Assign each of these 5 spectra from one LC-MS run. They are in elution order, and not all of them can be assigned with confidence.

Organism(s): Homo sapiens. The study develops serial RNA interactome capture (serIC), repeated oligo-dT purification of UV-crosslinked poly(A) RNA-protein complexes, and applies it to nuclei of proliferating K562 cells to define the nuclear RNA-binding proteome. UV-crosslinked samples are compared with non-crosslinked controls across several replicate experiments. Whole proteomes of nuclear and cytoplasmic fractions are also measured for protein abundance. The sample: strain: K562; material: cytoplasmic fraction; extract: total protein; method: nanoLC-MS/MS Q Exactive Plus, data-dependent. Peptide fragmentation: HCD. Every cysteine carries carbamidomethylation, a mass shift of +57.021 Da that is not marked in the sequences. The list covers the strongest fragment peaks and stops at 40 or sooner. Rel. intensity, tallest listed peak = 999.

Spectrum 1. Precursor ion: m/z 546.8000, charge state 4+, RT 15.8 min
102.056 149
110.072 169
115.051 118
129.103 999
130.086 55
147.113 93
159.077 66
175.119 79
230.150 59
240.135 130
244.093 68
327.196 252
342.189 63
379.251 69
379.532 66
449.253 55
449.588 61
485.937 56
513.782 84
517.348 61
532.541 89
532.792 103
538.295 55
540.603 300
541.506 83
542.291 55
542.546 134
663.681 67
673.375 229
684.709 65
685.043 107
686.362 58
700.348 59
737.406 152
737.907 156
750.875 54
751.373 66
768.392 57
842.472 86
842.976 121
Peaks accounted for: 129.10 (y1-H2O) | 673.38 (y12++) | 737.91 (y14++ M+1) | 737.41 (y14++) | 102.06 (imm E) | 542.55 (parent-H2O++++ M+1) | 842.98 (y16++ M+1) | 115.05 (b2) | 532.79 (y20++++ M+1) | 147.11 (y1) | 532.54 (y20++++) | 842.47 (y16++) | 244.09 (b3) | 517.35 (y5) | 449.59 (y12+++ M+1) | 768.39 (b8) | 542.29 (parent-H2O++++) | 449.25 (y12+++) | 130.09 (y1-NH3)
Possible sequences:
- GGEEKPIGAGEEKQKEGGKKK: 90%
Elemental formula: C92H158N28O33
Error: +7.4 ppm
Order taken from the database: E4-K5, P6-I7, G10-E16, G17-K20

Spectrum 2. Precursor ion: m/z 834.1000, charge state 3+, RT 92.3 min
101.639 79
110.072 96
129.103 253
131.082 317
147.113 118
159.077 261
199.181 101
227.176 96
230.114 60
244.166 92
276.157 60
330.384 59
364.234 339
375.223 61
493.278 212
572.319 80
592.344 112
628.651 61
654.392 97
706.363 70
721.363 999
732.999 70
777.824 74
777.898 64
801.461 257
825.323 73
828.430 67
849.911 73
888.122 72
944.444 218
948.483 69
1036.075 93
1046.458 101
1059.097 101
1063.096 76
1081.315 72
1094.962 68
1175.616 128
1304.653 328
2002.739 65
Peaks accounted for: 721.36 (y12++) | 364.23 (int(LLH)) | 1304.65 (y11) | 129.10 (y1-H2O) | 493.28 (int(LLHE)) | 1175.62 (y10) | 147.11 (y1) | 110.07 (imm H) | 706.36 (y6) | 948.48 (y8) | 828.43 (parent-NH3+++) | 777.90 (y13++) | 375.22 (y3) | 230.11 (a2) | 276.16 (y2)
Possible sequences:
- QQ[Deamidated]KYQRLLHEVQELTTEVEK: 30%
- QQKYQ[Deamidated]RLLHEVQELTTEVEK: 20%
- QQKYQRLLHEVQELTTEVEK selected as M+1: 20%
- Q[Deamidated]QKYQRLLHEVQELTTEVEK: 15%

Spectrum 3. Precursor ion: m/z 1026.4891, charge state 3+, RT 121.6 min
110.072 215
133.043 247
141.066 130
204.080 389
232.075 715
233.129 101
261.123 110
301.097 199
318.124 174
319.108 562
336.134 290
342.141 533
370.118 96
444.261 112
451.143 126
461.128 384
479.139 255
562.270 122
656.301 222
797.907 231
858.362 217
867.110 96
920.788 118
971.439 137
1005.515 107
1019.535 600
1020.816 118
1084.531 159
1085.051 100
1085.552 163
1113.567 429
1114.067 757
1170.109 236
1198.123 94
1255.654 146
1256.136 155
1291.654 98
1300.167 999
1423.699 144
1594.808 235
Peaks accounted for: 1300.17 (y24++) | 1114.07 (y21++ M+1) | 232.08 (b2) | 1019.54 (y19++) | 319.11 (b3) | 342.14 (y3) | 1113.57 (y21++) | 204.08 (a2) | 461.13 (b4-H2O) | 479.14 (b4) | 133.04 (a1) | 1170.11 (y22++) | 1594.81 (y15) | 797.91 (y15++) | 656.30 (y6) | 858.36 (y8) | 110.07 (imm H) | 301.10 (b3-H2O) | 1085.55 (y20++ M+1) | 1084.53 (y10) | 1423.70 (y26++) | 971.44 (y9) | 451.14 (a4) | 562.27 (int(PYLGM)) | 1020.82 (parent-NH3+++) | 444.26 (int(PAFK)) | 261.12 (int(PY)) | 233.13 (int(PY-CO)) | 1085.05 (y20++) | 1291.65 (y24-NH3++)
Possible sequences:
- CASCPYLGMPAFKPGEKVLLSDSNLHDA: 90%
Elemental formula: C134H209N35O42S3
Error: -0.1 ppm
Order taken from the database: C1-A2, P5-Y6, P10-K13, P14-V18, S21-D22, S23-L25, H26-A28

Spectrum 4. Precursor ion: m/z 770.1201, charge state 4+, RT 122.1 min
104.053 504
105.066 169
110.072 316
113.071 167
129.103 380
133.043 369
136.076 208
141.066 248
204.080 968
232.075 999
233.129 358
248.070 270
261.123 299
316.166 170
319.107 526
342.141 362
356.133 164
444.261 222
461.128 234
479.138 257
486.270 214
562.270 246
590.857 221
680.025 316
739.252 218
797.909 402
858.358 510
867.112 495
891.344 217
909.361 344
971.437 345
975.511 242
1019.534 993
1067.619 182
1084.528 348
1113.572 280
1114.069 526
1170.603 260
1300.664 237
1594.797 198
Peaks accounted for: 232.08 (b2) | 1019.53 (y19++) | 204.08 (a2) | 319.11 (b3) | 1114.07 (y21++ M+1) | 858.36 (y8) | 104.05 (imm M) | 867.11 (y24+++) | 797.91 (y15++) | 133.04 (a1) | 342.14 (y3) | 233.13 (int(PY-CO)) | 1084.53 (y10) | 971.44 (y9) | 909.36 (b8) | 110.07 (imm H) | 680.03 (y19+++) | 261.12 (int(PY)) | 1113.57 (y21++) | 248.07 (int(SC)) | 479.14 (b4) | 562.27 (int(PYLGM)) | 461.13 (b4-H2O) | 444.26 (int(PAFK)) | 739.25 (b6) | 891.34 (b8-H2O) | 136.08 (imm Y) | 1594.80 (y15) | 316.17 (int(PAF))
Possible sequences:
- CASCPYLGMPAFKPGEKVLLSDSNLHDA: 90%
Elemental formula: C134H209N35O42S3
Error: +1.8 ppm
Order taken from the database: C1-A2, P5-Y6, P10-K13, P14-V18, S21-L25, H26-A28

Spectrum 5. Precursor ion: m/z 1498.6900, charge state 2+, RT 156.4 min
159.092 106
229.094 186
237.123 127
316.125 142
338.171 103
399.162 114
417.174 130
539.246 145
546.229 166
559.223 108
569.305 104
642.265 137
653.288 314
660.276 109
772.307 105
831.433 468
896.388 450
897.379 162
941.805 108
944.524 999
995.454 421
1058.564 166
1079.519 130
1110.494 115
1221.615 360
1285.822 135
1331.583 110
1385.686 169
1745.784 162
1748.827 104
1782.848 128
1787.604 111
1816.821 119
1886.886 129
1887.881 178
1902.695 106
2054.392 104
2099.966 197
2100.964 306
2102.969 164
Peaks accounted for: 944.52 (b8) | 831.43 (b7) | 896.39 (y8) | 995.45 (y9) | 1221.62 (b10) | 653.29 (y6) | 2100.96 (b18) | 229.09 (int(NN)) | 1058.56 (b9) | 1745.78 (b14) | 539.25 (y5) | 316.13 (int(NNS)) | 417.17 (int(NNST)) | 237.12 (y2) | 1816.82 (b15) | 159.09 (imm W) | 569.31 (b5) | 338.17 (y3)
Possible sequences:
- ISPDRVYINYYDMN[Deamidated]AANVGWNNSTFA: 80%
- ISPDRVYINYYDMNAANVGWNNSTFA selected as M+1: 5%